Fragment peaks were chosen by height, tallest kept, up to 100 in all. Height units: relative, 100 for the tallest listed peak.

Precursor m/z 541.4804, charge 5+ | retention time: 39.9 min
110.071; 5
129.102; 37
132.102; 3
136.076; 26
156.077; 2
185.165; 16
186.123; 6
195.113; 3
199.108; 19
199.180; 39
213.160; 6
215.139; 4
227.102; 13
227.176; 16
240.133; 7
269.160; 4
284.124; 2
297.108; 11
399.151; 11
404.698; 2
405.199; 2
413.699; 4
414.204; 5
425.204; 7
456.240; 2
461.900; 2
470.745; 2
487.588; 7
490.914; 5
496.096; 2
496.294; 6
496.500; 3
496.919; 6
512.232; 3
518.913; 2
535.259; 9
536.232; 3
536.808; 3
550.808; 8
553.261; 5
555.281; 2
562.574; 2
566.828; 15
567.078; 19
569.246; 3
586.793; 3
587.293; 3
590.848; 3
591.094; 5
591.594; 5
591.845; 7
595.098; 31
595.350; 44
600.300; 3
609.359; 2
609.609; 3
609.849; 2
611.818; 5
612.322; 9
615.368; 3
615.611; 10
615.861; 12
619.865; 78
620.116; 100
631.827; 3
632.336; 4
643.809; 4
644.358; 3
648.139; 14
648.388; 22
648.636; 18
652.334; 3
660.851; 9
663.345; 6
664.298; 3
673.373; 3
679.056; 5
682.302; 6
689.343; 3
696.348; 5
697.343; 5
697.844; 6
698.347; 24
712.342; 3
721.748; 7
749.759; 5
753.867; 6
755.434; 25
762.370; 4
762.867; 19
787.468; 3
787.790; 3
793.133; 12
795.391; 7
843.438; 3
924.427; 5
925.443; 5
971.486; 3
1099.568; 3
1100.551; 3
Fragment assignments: 132.102 [y1], 269.160 [y2], 496.294 [y4], 595.350 [y5], 586.793 [y10^2], 643.809 [y11^2], 461.900 [y12^3], 535.259 [y14^3], 550.808 [b10^2], 632.336 [b11^2], 660.851 [b12^2], 925.443 [b17^2], 611.818 [y11-CH4SO^2], 712.342 [y13-NH3^2], 240.133 [b2-H2O], 652.334 [b12-NH3^2], 110.071 [immonium H], 136.076 [immonium Y], 587.293 [y10^2 M+1]
Matches:
1) KELAQTTRTAYGPNGM(ox)NKMVINHL, 80%
2) KELAQTTRTAYGPNGMNKM(ox)VINHL, 5%
Localization is not certain.
Protein match: T-complex protein 1 subunit theta (CCT8, P50990)
Precursor neutral mass: 2702.366 Da
Another precursor seems to contribute: PEGDLGKEIEQKYD [z=3] - 227.102 [b2], 284.124 [b3], 297.108 [y2], 399.151 [b4], 425.204 [y3], 512.232 [b5], 553.261 [y4], 682.302 [y5], 795.391 [y6], 924.427 [y7]

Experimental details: Species listed for the study: Escherichia coli and Homo sapiens. Sample conditions: strain: A549; material: cells. The experiment did not involve protease digestion of the sample. Acquisition details: instrument Orbitrap Exploris 480, fragmentation HCD.